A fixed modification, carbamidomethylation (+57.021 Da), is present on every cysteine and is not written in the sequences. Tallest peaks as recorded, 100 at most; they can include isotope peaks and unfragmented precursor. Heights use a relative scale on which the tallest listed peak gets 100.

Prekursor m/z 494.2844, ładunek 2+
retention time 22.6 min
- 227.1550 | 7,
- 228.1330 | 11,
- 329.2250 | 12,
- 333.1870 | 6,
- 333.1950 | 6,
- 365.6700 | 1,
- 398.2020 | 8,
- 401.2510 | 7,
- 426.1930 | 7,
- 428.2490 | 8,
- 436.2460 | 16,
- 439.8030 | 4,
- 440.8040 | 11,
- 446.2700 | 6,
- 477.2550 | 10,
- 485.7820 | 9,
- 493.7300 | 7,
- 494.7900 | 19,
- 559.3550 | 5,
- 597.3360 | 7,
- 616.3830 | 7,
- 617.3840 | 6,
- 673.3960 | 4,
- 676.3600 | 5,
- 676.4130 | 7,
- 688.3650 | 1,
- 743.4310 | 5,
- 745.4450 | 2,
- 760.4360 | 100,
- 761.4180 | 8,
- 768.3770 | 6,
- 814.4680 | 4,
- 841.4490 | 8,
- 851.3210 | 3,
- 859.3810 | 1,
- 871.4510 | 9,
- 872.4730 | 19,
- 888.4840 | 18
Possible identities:
#1 VQSGGILWK [99%]
Chemical formula: C46H74N12O12
Calculated monoisotopic mass: 986.5549 Da
Precursor error: -0.7 ppm
Intensity explained: 47%
Backbone bonds with an ion: 8 of 8
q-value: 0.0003
Measured neutral mass: 986.554 Da
Order not fixed by the main ion series: none
Fragment assignments: 333.1950 [y2]; 446.2700 [y3]; 559.3550 [y4]; 616.3830 [y5]; 673.3960 [y6]; 760.4360 [y7]; 888.4840 [y8]; 228.1330 [b2]; 841.4490 [b8]; 871.4510 [y8-NH3]; 617.3840 [y5 13C]

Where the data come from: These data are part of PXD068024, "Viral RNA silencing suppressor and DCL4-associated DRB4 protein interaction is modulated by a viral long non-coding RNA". The sample was obtained from Nicotiana benthamiana. Conditions of this sample: material: leaf; treatment: TurboID-EYFP-p14 (bait); extract: streptavidin enrichment of biotinylated proteins; dose: 200 µM biotin; time: 40 h post-infiltration plus 6 h biotin; method: timsTOF Pro 2, DDA. Digestion: trypsin.